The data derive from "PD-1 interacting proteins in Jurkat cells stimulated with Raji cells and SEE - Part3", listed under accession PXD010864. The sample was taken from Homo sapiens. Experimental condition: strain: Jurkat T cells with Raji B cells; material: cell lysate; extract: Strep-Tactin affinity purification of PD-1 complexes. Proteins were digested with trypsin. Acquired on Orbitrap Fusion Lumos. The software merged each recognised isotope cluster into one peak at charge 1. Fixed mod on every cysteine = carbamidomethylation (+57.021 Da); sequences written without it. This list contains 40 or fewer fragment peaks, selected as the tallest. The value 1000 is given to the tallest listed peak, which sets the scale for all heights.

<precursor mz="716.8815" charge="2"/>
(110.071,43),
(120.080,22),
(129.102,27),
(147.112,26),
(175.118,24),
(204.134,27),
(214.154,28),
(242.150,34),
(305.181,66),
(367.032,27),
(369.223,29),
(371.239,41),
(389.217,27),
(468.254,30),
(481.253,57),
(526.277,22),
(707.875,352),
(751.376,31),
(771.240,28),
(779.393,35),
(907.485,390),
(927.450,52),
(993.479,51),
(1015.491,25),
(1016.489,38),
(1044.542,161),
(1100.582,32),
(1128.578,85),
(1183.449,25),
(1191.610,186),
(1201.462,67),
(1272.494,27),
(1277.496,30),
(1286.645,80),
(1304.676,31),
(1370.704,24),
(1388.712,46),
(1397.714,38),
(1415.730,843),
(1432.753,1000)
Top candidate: QLFHPEQLITGK, carrying a sodium ion in place of a proton (+21.982 Da) at an undetermined site
How sure: 0.70
Alternative assignments: QIFHPEQLITGK, carrying a sodium ion in place of a proton (+21.982 Da) at an undetermined site (0.20)
The I/L forms fit the peaks equally well.
Measured neutral mass: 1431.748 Da
Interpreted peaks, assuming the first:
precursor	1432.753
y8	907.485
precursor-H2O 2+	707.875
y10	1191.610
y9	1044.542
b9	1128.578
b11	1286.645
y3	305.181
Imm-H	110.071
b2	242.150
a9	1100.582
a2	214.154
y1-H2O	129.102
y2	204.134
b3	389.217
y1	147.112
b8	1015.491
b4	526.277
Imm-F	120.080